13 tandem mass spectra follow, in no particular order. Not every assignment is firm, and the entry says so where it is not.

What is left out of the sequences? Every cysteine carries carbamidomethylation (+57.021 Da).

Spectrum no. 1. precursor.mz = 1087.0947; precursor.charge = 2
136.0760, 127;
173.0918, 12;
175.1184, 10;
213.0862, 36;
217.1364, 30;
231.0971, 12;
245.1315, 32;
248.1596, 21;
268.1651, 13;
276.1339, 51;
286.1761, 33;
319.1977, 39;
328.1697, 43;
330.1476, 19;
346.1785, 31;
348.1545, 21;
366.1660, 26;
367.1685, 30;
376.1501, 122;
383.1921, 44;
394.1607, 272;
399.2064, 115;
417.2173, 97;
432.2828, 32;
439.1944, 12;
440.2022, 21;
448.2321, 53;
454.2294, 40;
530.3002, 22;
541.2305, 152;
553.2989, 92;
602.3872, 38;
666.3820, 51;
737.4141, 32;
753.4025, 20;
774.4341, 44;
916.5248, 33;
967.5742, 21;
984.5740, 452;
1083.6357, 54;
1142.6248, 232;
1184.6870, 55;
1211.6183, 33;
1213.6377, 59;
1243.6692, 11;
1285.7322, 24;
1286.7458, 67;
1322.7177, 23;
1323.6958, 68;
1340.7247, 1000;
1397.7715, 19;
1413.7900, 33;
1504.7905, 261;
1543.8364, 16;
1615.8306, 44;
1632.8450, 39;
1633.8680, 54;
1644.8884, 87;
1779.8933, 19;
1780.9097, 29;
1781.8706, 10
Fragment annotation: [(984.5740, "y10"), (399.2064, "b4-H2O"), (417.2173, "b4"), (553.2989, "int(PIGDAV)"), (1184.6870, "y12"), (1083.6357, "y11"), (383.1921, "int(PIGD)"), (774.4341, "y8"), (328.1697, "b3-H2O"), (454.2294, "int(PIGDA)"), (319.1977, "y3"), (602.3872, "y6"), (286.1761, "int(ITA)"), (1413.7900, "y14"), (245.1315, "b2"), (432.2828, "y4"), (346.1785, "b3"), (217.1364, "a2"), (1285.7322, "y13"), (530.3002, "b5"), (248.1596, "y2"), (268.1651, "int(PIG)")]
Top hit: MITAITEQTTVPIGDAVIATK (99%)
Modified residues: none
Calculated mass: 2172.1712 Da

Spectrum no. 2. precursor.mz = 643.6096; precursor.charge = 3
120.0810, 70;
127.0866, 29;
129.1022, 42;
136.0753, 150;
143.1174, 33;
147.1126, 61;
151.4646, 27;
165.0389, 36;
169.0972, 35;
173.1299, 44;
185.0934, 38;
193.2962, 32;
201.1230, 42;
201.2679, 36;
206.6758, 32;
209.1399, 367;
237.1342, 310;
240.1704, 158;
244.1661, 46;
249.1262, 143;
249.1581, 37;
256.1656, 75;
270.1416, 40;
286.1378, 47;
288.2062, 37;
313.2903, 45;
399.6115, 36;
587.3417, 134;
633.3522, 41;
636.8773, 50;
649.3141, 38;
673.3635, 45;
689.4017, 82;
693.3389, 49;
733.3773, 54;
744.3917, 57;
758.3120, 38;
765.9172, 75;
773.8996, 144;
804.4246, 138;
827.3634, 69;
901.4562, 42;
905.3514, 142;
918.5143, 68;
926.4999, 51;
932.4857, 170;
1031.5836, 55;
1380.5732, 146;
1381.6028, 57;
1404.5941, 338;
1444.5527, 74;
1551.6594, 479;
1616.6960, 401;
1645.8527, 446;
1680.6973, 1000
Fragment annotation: [(1680.6973, "b13"), (1551.6594, "b12"), (1616.6960, "b13-CH4SO"), (209.1399, "a2"), (1404.5941, "b11"), (237.1342, "b2"), (136.0753, "Imm-Y"), (249.1262, "y2"), (905.3514, "b7"), (120.0810, "Imm-F")]
Top hit: HVM[Oxidation]EYNDLRDDFEMV (90%)
Modified residues: oxidation on M3
Calculated mass: 1927.8080 Da

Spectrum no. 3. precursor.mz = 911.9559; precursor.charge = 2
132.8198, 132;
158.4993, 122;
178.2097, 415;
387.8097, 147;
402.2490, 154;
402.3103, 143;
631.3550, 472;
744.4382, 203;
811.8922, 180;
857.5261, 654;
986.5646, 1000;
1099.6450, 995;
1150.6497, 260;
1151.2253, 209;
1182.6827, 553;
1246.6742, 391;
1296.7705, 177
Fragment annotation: [(986.5646, "y9"), (1099.6450, "y10"), (857.5261, "y8"), (1182.6827, "y11-CH4SO"), (631.3550, "y6"), (1246.6742, "y11"), (744.4382, "y7"), (402.2490, "y4")]
Top hit: SM[Oxidation]DNLM[Oxidation]LELLQTGAVR (90%)
Modified residues: oxidation on M2 and oxidation on M6
Calculated mass: 1821.8965 Da

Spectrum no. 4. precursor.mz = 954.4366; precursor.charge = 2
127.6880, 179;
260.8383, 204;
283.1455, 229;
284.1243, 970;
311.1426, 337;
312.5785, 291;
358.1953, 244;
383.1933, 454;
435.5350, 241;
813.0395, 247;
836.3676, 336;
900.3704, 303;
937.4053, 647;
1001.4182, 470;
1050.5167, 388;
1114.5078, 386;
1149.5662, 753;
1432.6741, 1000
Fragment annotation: [(284.1243, "int(PGE)"), (1149.5662, "y10-CH4SO"), (1001.4182, "y8"), (383.1933, "int(PGEV)"), (1114.5078, "y9"), (311.1426, "b2"), (836.3676, "y7-CH4SO"), (900.3704, "y7"), (283.1455, "a2")]
Top hit: FYTPGEVITGMQDFM[Oxidation]R (50%); FYTPGEVITGM[Oxidation]QDFMR (40%)
The peaks do not settle the modification site.

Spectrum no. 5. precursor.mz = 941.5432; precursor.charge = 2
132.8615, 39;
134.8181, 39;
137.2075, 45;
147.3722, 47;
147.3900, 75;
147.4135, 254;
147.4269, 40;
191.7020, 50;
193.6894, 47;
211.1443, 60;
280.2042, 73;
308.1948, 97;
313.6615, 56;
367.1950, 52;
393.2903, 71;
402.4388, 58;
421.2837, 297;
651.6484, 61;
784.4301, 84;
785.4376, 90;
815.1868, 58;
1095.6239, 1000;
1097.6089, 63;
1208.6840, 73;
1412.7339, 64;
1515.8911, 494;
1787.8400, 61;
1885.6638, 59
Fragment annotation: [(1095.6239, "y10"), (1515.8911, "y14"), (421.2837, "int(LPPL)"), (308.1948, "int(LPP)"), (784.4301, "y7"), (1208.6840, "y11"), (211.1443, "int(LP)"), (367.1950, "b4")]
Top hit: [Gln->pyro-Glu]-QAALPPLLPTIPIGVNER (60%)

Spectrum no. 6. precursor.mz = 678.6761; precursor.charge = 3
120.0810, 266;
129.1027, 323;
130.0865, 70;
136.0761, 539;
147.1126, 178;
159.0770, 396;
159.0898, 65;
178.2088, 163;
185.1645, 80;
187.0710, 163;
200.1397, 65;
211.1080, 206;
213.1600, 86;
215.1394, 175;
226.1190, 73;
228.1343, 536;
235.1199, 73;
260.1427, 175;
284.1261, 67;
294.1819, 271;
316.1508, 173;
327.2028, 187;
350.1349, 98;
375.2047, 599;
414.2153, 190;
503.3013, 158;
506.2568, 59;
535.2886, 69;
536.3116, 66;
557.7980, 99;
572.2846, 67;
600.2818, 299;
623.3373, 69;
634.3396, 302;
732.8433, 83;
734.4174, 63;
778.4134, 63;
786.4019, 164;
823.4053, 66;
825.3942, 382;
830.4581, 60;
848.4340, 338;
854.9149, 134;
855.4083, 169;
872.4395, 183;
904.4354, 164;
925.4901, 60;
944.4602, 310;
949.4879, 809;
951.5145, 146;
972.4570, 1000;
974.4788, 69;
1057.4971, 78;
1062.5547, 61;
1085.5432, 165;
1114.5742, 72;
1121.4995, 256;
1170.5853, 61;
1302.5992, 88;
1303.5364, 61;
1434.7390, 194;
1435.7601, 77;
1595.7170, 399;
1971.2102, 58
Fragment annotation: [(972.4570, "b8"), (949.4879, "y8"), (375.2047, "y3"), (136.0761, "Imm-Y"), (159.0770, "a2"), (825.3942, "b7"), (848.4340, "y7"), (129.1027, "y1-H2O"), (944.4602, "b16^2"), (634.3396, "y5"), (600.2818, "b5"), (120.0810, "Imm-F"), (1434.7390, "y12"), (414.2153, "int(YIH)"), (147.1126, "y1"), (260.1427, "y2-H2O"), (215.1394, "int(IT)"), (316.1508, "int(TDV)"), (1085.5432, "b9"), (786.4019, "y13^2"), (187.0710, "b2"), (503.3013, "y4"), (350.1349, "b3"), (226.1190, "int(PQ)"), (235.1199, "int(HP)"), (130.0865, "y1-NH3"), (572.2846, "a5"), (1062.5547, "y9")]
Top hit: DAYIHPQFITDVMKPMK (99%)
Modified residues: none
Calculated mass: 2033.0114 Da

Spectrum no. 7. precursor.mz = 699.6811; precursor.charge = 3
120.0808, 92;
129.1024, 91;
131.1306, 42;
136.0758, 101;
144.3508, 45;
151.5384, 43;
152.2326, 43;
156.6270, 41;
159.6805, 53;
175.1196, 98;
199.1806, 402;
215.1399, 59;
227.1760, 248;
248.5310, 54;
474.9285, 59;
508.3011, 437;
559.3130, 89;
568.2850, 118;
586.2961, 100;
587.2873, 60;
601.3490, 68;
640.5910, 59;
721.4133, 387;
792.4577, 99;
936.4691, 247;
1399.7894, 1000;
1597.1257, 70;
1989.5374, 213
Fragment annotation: [(508.3011, "y4"), (199.1806, "a2"), (721.4133, "y7"), (227.1760, "b2"), (792.4577, "y8"), (175.1196, "y1")]
Top hit: LLLDDDIDM[Oxidation]TGSAGGVPVHR (90%)
Modified residues: oxidation on M9
Calculated mass: 2096.0208 Da

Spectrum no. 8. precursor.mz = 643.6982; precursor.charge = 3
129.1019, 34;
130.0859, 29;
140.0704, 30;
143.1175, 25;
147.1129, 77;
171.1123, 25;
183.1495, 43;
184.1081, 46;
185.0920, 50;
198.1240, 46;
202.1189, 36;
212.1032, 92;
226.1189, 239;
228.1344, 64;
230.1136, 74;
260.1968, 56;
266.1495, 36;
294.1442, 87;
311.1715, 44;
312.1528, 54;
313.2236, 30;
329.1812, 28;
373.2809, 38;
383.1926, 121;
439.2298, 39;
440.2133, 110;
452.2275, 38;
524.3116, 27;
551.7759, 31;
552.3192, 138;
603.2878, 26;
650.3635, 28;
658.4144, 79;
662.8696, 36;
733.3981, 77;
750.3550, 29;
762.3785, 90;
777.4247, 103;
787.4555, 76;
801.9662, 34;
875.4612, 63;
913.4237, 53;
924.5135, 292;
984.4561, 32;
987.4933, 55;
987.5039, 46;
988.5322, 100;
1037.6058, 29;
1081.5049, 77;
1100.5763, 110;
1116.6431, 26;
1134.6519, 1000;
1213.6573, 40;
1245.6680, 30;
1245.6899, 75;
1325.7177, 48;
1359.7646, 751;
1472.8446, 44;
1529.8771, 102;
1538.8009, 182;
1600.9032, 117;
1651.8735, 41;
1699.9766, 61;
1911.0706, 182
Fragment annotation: [(1134.6519, "y10"), (1359.7646, "y12"), (924.5135, "y8"), (226.1189, "int(PQ)"), (1538.8009, "b15-H2O"), (552.3192, "b6-H2O"), (383.1926, "b4-NH3"), (1600.9032, "y15"), (440.2133, "b5-NH3"), (777.4247, "b8-H2O"), (1529.8771, "y14"), (212.1032, "b2-H2O"), (658.4144, "y6"), (147.1129, "y1"), (787.4555, "y7"), (1245.6899, "y11-NH3"), (230.1136, "b2"), (228.1344, "int(VAG)"), (875.4612, "b9-NH3"), (1699.9766, "y16"), (260.1968, "y2"), (312.1528, "b3-NH3"), (198.1240, "int(PQ-CO)"), (311.1715, "b3-H2O"), (1472.8446, "y13"), (1651.8735, "b16-H2O"), (439.2298, "b5-H2O"), (373.2809, "y3"), (202.1189, "a2"), (129.1019, "y1-H2O"), (130.0859, "y1-NH3"), (1037.6058, "y9"), (329.1812, "b3"), (1116.6431, "y10-H2O"), (171.1123, "int(VA)"), (143.1175, "int(VA-CO)")]
Top hit: QTVAGLPQPIHEGIDILK (99%)
Modified residues: none
Calculated mass: 1928.0731 Da

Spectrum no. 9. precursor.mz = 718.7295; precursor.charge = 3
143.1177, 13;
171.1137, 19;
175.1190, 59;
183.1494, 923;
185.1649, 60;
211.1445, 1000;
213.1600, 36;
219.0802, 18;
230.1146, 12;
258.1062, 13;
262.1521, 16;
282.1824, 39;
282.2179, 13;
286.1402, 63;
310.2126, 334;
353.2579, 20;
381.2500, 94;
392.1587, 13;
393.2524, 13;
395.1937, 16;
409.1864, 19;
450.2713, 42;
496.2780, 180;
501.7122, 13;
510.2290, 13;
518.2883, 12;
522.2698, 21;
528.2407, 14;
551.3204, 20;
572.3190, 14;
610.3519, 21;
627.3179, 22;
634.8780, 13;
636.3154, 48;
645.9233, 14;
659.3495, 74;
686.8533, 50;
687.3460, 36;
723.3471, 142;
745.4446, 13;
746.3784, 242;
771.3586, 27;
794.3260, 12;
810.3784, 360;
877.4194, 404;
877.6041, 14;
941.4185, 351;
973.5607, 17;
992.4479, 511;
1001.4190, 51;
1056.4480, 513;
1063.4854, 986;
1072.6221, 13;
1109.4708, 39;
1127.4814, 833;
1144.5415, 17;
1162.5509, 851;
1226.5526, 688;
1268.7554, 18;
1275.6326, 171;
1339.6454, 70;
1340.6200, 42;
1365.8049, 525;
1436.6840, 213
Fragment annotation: [(1365.8049, "y12"), (771.3586, "b7-H2O"), (1268.7554, "y11"), (973.5607, "y8"), (1072.6221, "y9"), (745.4446, "y6"), (258.1062, "b2"), (634.8780, "y11^2"), (518.2883, "y4"), (230.1146, "a2")]
Top hit: QETVSMIPPVVLDVKPHHK (90%)
Modified residues: none
Calculated mass: 2153.1667 Da

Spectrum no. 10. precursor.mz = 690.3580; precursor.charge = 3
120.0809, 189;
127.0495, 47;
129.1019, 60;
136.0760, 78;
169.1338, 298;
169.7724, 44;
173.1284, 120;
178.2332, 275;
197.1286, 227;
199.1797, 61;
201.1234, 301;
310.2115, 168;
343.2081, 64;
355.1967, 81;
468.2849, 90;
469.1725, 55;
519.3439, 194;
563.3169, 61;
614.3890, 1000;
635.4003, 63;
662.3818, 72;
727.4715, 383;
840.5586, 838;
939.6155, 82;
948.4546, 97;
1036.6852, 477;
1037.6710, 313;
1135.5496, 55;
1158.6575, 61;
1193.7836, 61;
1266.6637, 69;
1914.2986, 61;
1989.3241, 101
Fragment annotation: [(614.3890, "y6"), (840.5586, "y8"), (1036.6852, "y10"), (727.4715, "y7"), (169.1338, "int(PV-CO)"), (197.1286, "int(PV)"), (310.2115, "int(PVI)"), (468.2849, "int(PTGVL)"), (939.6155, "y9"), (355.1967, "int(GTPV)"), (129.1019, "y1-H2O"), (469.1725, "b5-NH3")]
Top hit: GNQDAEEMGTPVILPTGVLK (90%)
Modified residues: none
Calculated mass: 2068.0511 Da

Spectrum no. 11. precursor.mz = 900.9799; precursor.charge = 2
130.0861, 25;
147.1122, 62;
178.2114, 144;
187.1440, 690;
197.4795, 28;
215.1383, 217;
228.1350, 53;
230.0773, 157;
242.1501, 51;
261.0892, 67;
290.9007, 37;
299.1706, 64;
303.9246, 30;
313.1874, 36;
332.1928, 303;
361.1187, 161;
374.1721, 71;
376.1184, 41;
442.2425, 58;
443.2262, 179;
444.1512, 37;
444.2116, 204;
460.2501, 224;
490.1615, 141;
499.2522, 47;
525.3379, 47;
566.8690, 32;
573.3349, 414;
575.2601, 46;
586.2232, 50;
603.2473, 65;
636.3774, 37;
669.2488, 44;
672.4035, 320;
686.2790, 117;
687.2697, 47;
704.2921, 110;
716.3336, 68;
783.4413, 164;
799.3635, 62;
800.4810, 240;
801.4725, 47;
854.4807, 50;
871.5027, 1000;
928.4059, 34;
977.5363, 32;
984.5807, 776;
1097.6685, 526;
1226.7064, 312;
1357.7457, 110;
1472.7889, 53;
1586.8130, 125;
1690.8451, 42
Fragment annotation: [(871.5027, "y8"), (984.5807, "y9"), (187.1440, "a2"), (1097.6685, "y10"), (573.3349, "y5"), (672.4035, "y6"), (1226.7064, "y11"), (332.1928, "y3"), (460.2501, "y4"), (215.1383, "b2"), (444.2116, "b4"), (443.2262, "y4-NH3"), (783.4413, "y7-NH3"), (361.1187, "int(NDM)"), (230.0773, "int(ND)"), (490.1615, "int(NDME)"), (1586.8130, "y14"), (686.2790, "b6-H2O"), (1357.7457, "y12"), (704.2921, "b6"), (374.1721, "int(MEL)"), (261.0892, "int(ME)"), (299.1706, "int(AQV)"), (147.1122, "y1"), (799.3635, "b7-H2O"), (442.2425, "y4-H2O"), (1472.7889, "y13"), (228.1350, "int(IN)"), (242.1501, "int(LQ)"), (854.4807, "y8-NH3"), (687.2697, "b6-NH3"), (376.1184, "int(DME)"), (313.1874, "int(LAQ)"), (130.0861, "y1-NH3")]
Top hit: TINDMELLAQVLQGQK (99%)
Modified residues: none
Calculated mass: 1799.9451 Da

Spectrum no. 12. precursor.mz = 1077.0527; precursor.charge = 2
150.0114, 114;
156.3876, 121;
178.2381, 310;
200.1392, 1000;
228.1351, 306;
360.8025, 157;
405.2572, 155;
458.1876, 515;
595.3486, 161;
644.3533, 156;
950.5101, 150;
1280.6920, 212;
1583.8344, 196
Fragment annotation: [(200.1392, "a2"), (458.1876, "b4"), (228.1351, "b2"), (1280.6920, "y11"), (595.3486, "y5")]
Top hit: NIDDISSQTLTQELTSFLK (60%)

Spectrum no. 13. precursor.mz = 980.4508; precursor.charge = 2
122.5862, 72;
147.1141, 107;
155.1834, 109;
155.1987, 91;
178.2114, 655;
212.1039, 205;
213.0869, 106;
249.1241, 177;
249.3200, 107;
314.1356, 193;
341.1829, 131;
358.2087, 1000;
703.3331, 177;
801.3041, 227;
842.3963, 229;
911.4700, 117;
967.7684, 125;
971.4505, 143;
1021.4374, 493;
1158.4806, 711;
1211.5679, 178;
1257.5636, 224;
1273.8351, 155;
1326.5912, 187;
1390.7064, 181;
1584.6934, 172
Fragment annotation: [(358.2087, "y3"), (1158.4806, "y11"), (1021.4374, "y10"), (842.3963, "y16^2"), (1257.5636, "y12"), (212.1039, "int(PN)"), (314.1356, "int(PDT)"), (249.1241, "a2"), (703.3331, "b6"), (1584.6934, "b15-H2O"), (971.4505, "precursor-H2O^2"), (341.1829, "y3-NH3"), (147.1141, "y1"), (213.0869, "int(PD)")]
Top hit: EFPDTLVHSMAMGADPNK (90%)
Modified residues: none
Calculated mass: 1958.8866 Da

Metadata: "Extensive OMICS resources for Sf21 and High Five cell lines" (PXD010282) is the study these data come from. Species listed for the study: Spodoptera frugiperda and Trichoplusia ni. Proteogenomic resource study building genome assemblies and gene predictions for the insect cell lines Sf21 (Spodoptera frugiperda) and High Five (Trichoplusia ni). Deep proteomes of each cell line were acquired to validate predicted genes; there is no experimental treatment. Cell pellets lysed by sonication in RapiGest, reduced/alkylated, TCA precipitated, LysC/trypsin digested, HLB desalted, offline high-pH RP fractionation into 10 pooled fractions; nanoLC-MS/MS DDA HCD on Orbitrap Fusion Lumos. The enzyme used for digestion was trypsin. Where isotope peaks gave a fragment's charge, it was converted to its singly charged m/z.